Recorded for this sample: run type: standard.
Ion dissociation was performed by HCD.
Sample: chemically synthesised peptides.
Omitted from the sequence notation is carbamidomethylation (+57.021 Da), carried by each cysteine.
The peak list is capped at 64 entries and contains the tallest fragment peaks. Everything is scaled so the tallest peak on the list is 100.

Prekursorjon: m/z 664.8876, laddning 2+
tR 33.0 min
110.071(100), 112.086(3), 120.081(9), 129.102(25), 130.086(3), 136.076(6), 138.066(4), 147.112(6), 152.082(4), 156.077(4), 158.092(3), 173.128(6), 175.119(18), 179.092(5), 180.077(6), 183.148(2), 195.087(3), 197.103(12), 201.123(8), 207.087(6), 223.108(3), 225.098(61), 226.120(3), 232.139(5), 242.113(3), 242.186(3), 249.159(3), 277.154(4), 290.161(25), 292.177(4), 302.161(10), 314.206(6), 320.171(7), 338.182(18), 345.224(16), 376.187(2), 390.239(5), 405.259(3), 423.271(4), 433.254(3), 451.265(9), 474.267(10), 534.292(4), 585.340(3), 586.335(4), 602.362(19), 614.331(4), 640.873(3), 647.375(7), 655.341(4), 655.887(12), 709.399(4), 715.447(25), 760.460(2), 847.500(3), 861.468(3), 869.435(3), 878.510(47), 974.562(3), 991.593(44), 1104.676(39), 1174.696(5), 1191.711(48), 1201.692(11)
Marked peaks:
175.119	y1+
232.139	y2+
345.224	y3+
474.267	y4+
602.362	y5+
715.447	y6+
878.510	y7+
991.593	y8+
1104.676	y9+
1191.711	y10+
225.098	b2+
338.182	b3+
451.265	b4+
614.331	b5+
158.092	y1-NH3+
585.340	y5-NH3+
974.562	y8-NH3+
207.087	b2-H2O+
320.171	b3-H2O+
433.254	b4-H2O+
709.399	b6-H2O+
197.103	a2+
423.271	a4+
586.335	a5+
655.887	precursor-H2O++
173.128	internal-SL-CO
201.123	internal-SL
242.186	internal-LK
249.159	internal-LY-CO
277.154	internal-LY
314.206	internal-SLL
390.239	internal-LLY
534.292	internal-YLKE
110.071	imm(H)
112.086	imm(R-NH3)
136.076	imm(Y)
ID: HSLLYLKEIGR
Chance of being right: 0.99
Monoisotopic mass: 1327.7612 Da | Precursor error: -0.4 ppm | Cleavages seen: 10 of 10 | Neutral mass: 1327.761 Da | Order not shown by the fragments: none